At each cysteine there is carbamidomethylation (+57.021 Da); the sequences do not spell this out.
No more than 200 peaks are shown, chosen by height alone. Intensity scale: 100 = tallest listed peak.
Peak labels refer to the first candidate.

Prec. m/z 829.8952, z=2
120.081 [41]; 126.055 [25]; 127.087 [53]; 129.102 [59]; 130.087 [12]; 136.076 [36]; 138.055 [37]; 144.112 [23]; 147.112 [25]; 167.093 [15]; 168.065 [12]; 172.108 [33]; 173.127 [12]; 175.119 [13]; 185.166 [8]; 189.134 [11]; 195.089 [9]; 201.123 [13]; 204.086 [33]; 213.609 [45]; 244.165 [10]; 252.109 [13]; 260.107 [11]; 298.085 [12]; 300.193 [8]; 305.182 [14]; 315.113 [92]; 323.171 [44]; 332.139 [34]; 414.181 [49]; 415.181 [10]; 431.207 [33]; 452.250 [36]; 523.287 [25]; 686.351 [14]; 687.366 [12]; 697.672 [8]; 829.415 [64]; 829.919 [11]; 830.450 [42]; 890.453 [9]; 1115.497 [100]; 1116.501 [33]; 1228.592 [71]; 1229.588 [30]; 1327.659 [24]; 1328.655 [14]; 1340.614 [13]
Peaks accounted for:
| m/z | ion |
|---|---|
| 147.112 | y1 +K |
| 305.182 | y3 +GT |
| 452.250 | y4 +F |
| 523.287 | y5 +A |
| 686.351 | y6 +Y |
| 1115.497 | y10 |
| 1228.592 | y11 +I |
| 1327.659 | y12 +V |
| 332.139 | b2 +K[Carbamyl]C |
| 431.207 | b3 +V |
| 129.102 | y1-H2O |
| 130.087 | y1-NH3 |
| 315.113 | b2-NH3 |
| 414.181 | b3-NH3 |
| 144.112 | a1 |
| 260.107 | int. CV |
| 120.081 | Imm-F |
| 136.076 | Imm-Y |
| 415.181 | b3-NH3 13C |
| 1116.501 | y10 13C |
| 1229.588 | y11 13C |
| 1328.655 | y12 13C |
Top candidate: K[Carbamyl]CVIGENEYAFGTK [strong, 90%]
Mods: carbamylation on K1
Calculated monoisotopic mass: 1657.7770 Da
Error: -0.7 ppm
Explained intensity: 58%
Protein match: Uncharacterized protein (DPMN_031324, A0A9D4RH80)
Protein positions: 2779-2792

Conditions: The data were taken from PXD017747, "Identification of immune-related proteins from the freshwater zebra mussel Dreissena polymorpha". The biological material was derived from Dreissena polymorpha. Digestion of the proteins employed trypsin. Data were collected on Q Exactive HF.